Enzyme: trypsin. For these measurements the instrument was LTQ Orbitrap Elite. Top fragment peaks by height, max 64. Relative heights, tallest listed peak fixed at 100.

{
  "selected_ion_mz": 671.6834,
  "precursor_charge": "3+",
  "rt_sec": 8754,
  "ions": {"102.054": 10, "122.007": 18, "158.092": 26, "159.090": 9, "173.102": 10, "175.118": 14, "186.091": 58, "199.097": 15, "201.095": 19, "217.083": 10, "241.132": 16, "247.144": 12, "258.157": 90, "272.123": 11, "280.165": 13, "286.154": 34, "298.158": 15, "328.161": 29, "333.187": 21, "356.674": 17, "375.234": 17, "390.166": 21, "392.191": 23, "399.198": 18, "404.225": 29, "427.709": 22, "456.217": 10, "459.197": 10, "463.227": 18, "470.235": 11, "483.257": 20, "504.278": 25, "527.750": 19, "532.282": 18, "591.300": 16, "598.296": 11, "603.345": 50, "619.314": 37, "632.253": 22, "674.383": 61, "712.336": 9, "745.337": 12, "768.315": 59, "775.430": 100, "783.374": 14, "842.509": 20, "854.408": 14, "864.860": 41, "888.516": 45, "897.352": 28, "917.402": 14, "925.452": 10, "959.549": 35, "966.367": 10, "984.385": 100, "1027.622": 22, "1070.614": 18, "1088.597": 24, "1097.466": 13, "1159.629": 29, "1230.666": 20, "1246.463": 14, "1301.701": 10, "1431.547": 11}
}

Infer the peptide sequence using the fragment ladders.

The uncharged mass of the precursor at m/z 671.6834 (3+) is 2012.028 Da.

The y series goes from the C-terminus, and its starting value is water plus a proton (19.018):
y1 175.118: +156.100 = R
y3 375.234: +200.116 = possibly L/I + S, or T + V
y4 504.278: +129.044 = E
y5 603.345: +99.067 = V
y6 674.383: +71.038 = A
y7 775.430: +101.047 = T
y8 888.516: +113.086 = L/I
y9 959.549: +71.033 = A
y10 1088.597: +129.048 = E
y11 1159.629: +71.032 = A
y12 1230.666: +71.037 = A
y13 1301.701: +71.035 = A
Intact peptide (MH+) less the final y ion: 711.33 = a stretch that the mass alone does not identify

We read the b series from the N-terminus, starting from a proton (1.007):
b 328.161: +327.154 = a stretch that the mass alone does not identify
b 399.198: +71.037 = A
b 470.235: +71.037 = A
b 712.336: +242.101 = possibly N + Q
b 783.374: +71.038 = A
b 854.408: +71.034 = A
b 925.452: +71.044 = A

Sequence with mass gaps: {327.154}AA{242.101}AAAEALTAVE{200.116}R. L is written for L/I.

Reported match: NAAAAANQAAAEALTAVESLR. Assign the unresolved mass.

- NAAA: calculated 327.154, observed 327.154
- NQ: calculated 242.102, observed 242.101
- SL: calculated 200.116, observed 200.116
Total: 2012.029 Da calculated, 2012.028 Da from the precursor.

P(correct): 99%
Explained peaks: y1 +R at 175.118, y3 +SL at 375.234, y4 +E at 504.278, y5 +V at 603.345, y6 +A at 674.383, y7 +T at 775.430, y8 +L at 888.516, y9 +A at 959.549, y10 +E at 1088.597, y11 +A at 1159.629, y12 +A at 1230.666, y13 +A at 1301.701, b4 at 328.161, b5 +A at 399.198, b6 +A at 470.235, b8 +NQ at 712.336, b9 +A at 783.374, b10 +A at 854.408, b11 +A at 925.452, a2 at 158.092, int(AAE) at 272.123, imm E at 102.054